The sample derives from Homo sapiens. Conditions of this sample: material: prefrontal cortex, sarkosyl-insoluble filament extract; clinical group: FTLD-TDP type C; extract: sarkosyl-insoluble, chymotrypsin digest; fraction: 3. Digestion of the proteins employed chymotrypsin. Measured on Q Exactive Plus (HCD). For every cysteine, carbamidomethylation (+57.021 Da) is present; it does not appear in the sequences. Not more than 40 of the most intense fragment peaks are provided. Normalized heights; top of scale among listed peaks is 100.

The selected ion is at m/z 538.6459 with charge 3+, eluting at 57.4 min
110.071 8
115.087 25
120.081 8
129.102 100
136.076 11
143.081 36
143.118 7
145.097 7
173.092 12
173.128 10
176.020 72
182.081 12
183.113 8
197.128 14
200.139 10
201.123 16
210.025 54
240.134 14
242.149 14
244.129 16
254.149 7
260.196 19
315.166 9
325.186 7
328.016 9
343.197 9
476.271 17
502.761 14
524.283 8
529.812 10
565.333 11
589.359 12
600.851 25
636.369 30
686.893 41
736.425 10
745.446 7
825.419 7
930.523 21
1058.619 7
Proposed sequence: AAVTAAAKGQGVLSEKL - secure
Modified residues: none; Monoisotopic mass: 1612.9148 Da; Error: +0.6 ppm; Explained intensity: 53%; Source protein: Isoform 2 of Receptor expression-enhancing protein 2 (REEP2, Q9BRK0-2); Protein's organism: Homo sapiens; Residues the ladder does not order: G9-Q10, G11-V12, S14-E15, K16-L17
Annotated peaks:
* 260.196 = y2+
* 476.271 = y4+
* 589.359 = y5+
* 745.446 = y7+
* 930.523 = y9+
* 1058.619 = y10+
* 529.812 = y10++
* 565.333 = y11++
* 600.851 = y12++
* 636.369 = y13++
* 686.893 = y14++
* 736.425 = y15++
* 143.081 = b2+
* 242.149 = b3+
* 343.197 = b4+
* 325.186 = b4-H2O+
* 115.087 = a2+
* 145.097 = int(TA-CO)
* 173.092 = int(TA)
* 173.128 = int(VT-CO)
* 183.113 = int(VT-H2O)
* 200.139 = int(AK)
* 201.123 = int(VT)
* 244.129 = int(TAA)
* 315.166 = int(TAAA)